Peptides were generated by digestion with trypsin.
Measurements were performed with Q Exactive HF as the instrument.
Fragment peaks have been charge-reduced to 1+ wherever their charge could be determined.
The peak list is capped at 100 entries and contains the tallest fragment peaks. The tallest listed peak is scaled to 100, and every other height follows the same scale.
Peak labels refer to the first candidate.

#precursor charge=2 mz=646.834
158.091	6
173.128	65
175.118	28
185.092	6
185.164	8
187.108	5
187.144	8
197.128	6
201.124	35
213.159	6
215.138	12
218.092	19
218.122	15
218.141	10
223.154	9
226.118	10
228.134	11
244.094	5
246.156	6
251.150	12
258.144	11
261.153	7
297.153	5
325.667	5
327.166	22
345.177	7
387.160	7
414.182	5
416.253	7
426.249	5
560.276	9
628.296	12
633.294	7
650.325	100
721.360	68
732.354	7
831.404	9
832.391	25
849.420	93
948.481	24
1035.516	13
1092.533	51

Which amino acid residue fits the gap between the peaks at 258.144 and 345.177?
The gap comes to 87.033. The residue that fits is serine (S), residue mass 87.032.

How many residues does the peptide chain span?
Residues: 13.

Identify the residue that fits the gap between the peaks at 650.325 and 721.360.
Delta = 71.035; match: alanine (A) (residue mass 71.037).

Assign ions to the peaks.
y1 175.118
y2 246.156
y6 650.325
y6^2+ 325.667
y7 721.360
y8 849.420
y9 948.481
y10 1035.516
y11 1092.533
b2 201.124
b3 258.144
b4 345.177
y1-NH3 158.091
y6-NH3 633.294
y8-H2O 831.404
y8-NH3 832.391
b4-H2O 327.166
a2 173.128
int. PS 185.092
int. SV 187.108
int. VQ 228.134
int. QAP 297.153

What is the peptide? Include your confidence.
  SLGSVQAPSYGAR (secure)

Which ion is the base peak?
Peak at m/z 650.325, assigned y6: the last 6 residues (PSYGAR), charge 1+.

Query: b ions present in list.
b2, b3 and b4.

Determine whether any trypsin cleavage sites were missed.
No.